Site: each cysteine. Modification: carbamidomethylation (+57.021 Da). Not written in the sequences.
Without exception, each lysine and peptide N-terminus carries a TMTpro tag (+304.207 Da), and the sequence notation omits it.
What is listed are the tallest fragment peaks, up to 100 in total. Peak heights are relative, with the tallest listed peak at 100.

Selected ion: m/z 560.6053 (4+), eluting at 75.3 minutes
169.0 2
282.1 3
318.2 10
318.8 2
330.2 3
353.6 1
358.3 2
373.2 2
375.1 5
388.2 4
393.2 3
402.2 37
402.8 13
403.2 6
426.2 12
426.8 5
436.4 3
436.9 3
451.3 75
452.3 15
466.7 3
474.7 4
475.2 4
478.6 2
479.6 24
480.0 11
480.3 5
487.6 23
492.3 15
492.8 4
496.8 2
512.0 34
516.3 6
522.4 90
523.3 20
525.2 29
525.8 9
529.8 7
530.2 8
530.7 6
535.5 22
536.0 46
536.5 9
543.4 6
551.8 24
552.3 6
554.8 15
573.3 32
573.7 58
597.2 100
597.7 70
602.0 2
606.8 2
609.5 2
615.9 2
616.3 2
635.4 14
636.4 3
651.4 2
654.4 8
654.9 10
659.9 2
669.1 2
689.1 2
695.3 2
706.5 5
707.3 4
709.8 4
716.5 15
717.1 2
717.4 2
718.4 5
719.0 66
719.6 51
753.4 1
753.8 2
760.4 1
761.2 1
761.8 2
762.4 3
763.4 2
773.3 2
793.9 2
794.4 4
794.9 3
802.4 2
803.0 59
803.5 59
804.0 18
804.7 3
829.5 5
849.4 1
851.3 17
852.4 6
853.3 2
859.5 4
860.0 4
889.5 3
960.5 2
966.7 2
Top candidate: VKFPINEPAIAK
Probability: 0.99
Modified residues: only the fixed ones | Calculated monoisotopic mass: 2238.3922 Da | Share of listed intensity explained: 42% | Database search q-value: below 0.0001 | Neutral mass: 2238.392 Da | Order not fixed by the main ion series: V1-F3, P4-I5
What each peak is: y1 at 451.3, y2 at 522.4, y3 at 635.4, y3^2 at 318.2, y4 at 706.5, y5 at 803.5, y5^2 at 402.2, y6^2 at 466.7, b3^2 at 492.3, b5^2 at 597.7, b6^2 at 654.9, b7^2 at 719.0, b9^2 at 803.0, b10^2 at 859.5, y1 13C at 452.3, y2 13C at 523.3, y3 13C at 636.4

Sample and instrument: The sample under study is from Streptomyces formicae. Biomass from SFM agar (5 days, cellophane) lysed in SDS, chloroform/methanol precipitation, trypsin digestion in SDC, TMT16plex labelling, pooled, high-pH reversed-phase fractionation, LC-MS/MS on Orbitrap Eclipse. Conditions of this sample: material: whole-cell biomass; medium: SFM agar; time: 5 days growth. Enzyme used for proteolysis: trypsin. Setup: Orbitrap Eclipse, CID. Fragment tolerance: 0.5 m/z.